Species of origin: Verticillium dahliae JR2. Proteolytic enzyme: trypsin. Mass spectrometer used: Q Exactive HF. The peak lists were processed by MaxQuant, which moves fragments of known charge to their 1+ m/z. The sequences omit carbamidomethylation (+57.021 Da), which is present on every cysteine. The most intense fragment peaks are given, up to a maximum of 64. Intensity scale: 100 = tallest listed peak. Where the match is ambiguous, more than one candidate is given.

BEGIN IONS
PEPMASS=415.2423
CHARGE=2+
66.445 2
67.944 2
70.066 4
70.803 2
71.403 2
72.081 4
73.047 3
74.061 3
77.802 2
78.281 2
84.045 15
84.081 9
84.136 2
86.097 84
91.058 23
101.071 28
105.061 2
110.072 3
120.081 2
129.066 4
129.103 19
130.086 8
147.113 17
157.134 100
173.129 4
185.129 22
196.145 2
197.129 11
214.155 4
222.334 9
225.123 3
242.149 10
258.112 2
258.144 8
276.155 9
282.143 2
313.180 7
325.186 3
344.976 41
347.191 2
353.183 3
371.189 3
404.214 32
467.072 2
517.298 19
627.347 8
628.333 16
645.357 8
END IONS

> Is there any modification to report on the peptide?
Negative.

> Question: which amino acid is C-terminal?
K = lysine.

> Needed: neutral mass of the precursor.
With 1.00728 as the proton mass, (m/z − 1.00728) × 2 = 828.470 Da.

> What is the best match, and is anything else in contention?
ALQIGAEK
How sure: 0.99

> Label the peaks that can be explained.
84.05: E-H2O immonium | 84.08: K-NH3 immonium | 86.10: L/I immonium | 101.07: Q immonium | 129.07: internal GA | 129.10: y1-H2O+ | 130.09: y1-NH3+ | 147.11: y1+ | 157.13: a2+ | 185.13: b2+ | 214.16: internal LQ-CO | 242.15: internal LQ | 258.14: y2-H2O+ | 276.16: y2+ | 347.19: y3+ | 404.21: y4+ | 517.30: y5+ | 627.35: y6-H2O+ | 628.33: y6-NH3+ | 645.36: y6+

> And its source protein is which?
Argininosuccinate synthase (BJF96_g8571, A0A2J8D106), residues 52 to 59.

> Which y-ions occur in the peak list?
y1, y2, y3, y4, y5 and y6.